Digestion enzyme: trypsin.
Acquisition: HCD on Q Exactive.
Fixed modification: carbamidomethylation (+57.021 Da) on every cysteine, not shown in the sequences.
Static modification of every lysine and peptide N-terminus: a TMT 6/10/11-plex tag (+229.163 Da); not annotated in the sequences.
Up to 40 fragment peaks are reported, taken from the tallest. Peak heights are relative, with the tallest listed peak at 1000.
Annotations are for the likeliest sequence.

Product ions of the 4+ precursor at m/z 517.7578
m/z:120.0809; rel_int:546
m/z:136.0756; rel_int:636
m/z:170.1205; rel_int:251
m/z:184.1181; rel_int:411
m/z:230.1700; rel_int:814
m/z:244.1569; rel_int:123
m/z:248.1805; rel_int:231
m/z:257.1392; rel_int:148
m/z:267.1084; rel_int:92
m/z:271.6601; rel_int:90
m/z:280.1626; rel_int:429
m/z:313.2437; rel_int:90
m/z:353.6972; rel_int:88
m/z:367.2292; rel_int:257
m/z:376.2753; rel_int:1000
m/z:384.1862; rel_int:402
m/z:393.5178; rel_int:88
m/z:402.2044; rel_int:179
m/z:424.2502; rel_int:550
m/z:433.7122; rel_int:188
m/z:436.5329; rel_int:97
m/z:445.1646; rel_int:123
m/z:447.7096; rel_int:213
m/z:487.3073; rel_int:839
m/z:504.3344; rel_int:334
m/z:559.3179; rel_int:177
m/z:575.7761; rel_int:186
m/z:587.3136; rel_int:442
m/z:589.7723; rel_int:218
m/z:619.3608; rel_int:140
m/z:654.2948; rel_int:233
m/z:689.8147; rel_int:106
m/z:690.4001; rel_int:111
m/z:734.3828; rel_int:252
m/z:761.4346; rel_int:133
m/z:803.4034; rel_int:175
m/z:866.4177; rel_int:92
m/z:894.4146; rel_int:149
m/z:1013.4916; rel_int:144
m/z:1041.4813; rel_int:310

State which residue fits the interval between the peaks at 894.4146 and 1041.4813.
The interval measures 147.0667 and matches phenylalanine (F), residue mass 147.0684.

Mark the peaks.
[(376.2753, "y1"), (504.3344, "y2"), (619.3608, "y3"), (690.4001, "y4"), (761.4346, "y5"), (367.2292, "b1"), (184.1181, "b1++"), (424.2502, "b2"), (587.3136, "b3"), (734.3828, "b4"), (894.4146, "b5"), (447.7096, "b5++"), (1041.4813, "b6"), (589.7723, "b7++"), (393.5178, "b7+++"), (654.2948, "b8++"), (436.5329, "b8+++"), (689.8147, "b9++"), (487.3073, "y2-NH3"), (244.1569, "y2-NH3++"), (559.3179, "a3"), (866.4177, "a5"), (1013.4916, "a6"), (267.1084, "int. HE"), (445.1646, "int. CFH"), (120.0809, "imm(F)"), (136.0756, "imm(Y)"), (230.1700, "intact tag")]

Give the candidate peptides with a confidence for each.
HGYFCFHEAADQK (confident)

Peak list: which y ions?
y1, y2, y3, y4 and y5.

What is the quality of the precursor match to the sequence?
By calculation the m/z is 517.7582, which means an error of -0.8 ppm.

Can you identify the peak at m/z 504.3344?
The peak at m/z 504.3344 is y2: the last 2 residues (QK), charge 1+.